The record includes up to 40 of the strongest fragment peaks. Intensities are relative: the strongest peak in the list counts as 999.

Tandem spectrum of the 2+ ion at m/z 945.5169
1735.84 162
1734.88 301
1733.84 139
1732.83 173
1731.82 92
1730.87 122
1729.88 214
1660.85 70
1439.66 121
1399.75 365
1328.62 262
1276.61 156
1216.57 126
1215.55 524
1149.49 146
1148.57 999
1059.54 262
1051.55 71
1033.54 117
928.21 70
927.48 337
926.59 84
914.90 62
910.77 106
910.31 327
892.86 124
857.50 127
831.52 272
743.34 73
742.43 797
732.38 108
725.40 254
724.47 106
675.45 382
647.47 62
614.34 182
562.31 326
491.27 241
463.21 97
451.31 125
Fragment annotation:
ion	m/z
y_1	451.31
y_2	614.34
y_3	742.43
y_4	857.50
y_6	1059.54
y_8	1215.55
y_9	1328.62
y_10	1399.75
b_1	491.27
b_2	562.31
b_3	675.45
b_4	732.38
b_5	831.52
b_7	1033.54
b_8	1148.57
b_9	1276.61
b_10	1439.66
y_3-H2O	724.47
y_3-NH3	725.40
y_5-NH3	927.48
a_1	463.21
a_3	647.47
y_3 13C	743.34
b_8 13C	1149.49
y_8 13C	1216.57
Best candidate: [TMTpro]-WAIGVDSDQYK[TMTpro]
Confidence: 99%
Calculated mass: 1889.0180 Da; Explained intensity: 76%; Cleavages seen: 9 of 10; Observed mass: 1889.019 Da

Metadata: The analysed material came from Streptomyces formicae. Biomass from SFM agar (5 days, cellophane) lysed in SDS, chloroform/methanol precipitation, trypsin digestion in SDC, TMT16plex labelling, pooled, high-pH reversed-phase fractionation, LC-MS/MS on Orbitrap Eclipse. The sample: material: whole-cell biomass; medium: SFM agar; time: 5 days growth. The digestion used trypsin. Peptides were fragmented with CID and the spectra were recorded on Orbitrap Eclipse. Fragment masses are of low resolution, good to about 0.5 m/z.